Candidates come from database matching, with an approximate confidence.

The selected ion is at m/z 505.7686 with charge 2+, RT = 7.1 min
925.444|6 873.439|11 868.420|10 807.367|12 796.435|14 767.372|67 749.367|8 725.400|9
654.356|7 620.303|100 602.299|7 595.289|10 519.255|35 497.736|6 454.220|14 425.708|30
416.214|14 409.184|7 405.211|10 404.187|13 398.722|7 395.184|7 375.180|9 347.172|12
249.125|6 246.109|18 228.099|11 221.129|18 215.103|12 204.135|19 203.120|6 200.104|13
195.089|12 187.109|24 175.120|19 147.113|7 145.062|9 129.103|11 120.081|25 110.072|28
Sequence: DVAAGHLAEK, 0.90
Modified residues: none | Chemical formula: C43H71N13O15 | Theoretical neutral mass: 1009.5193 Da | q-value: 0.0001 | Protein: HAMP domain protein (DEACI_2868, A0A8S0Y3L6) | Protein's organism: Acididesulfobacillus acetoxydans | Neutral mass: 1009.523 Da
Fragment ions: imm. H = 110.072, y(1)-H2O = 129.103, y(1) = 147.113, a(2) = 187.109, b(2) = 215.103, y(8) 2+ = 398.722, y(6) = 654.356, y(7) = 725.400, y(8) = 796.435
Likely interfering peptide: SGTFTNTER, charge 2, m/z 506.74; its peaks: b(2) = 145.062, y(1) = 175.120, b(3) = 246.109, y(3) = 405.211, y(4) = 519.255, y(5) = 620.303, y(6) = 767.372, y(7) = 868.420, y(8) = 925.444

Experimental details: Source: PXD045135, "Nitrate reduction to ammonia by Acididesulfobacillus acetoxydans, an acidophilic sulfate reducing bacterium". The sample originates from Acididesulfobacillus acetoxydans. Sample details: strain: DSM 29876; material: cells; medium: anoxic basal medium with glycerol and yeast extract; time: mid-exponential phase; treatment: nitrate as electron acceptor (20 mM nitrate). Protease for the digest: trypsin. Which instrument and fragmentation? Orbitrap Exploris 480 and HCD.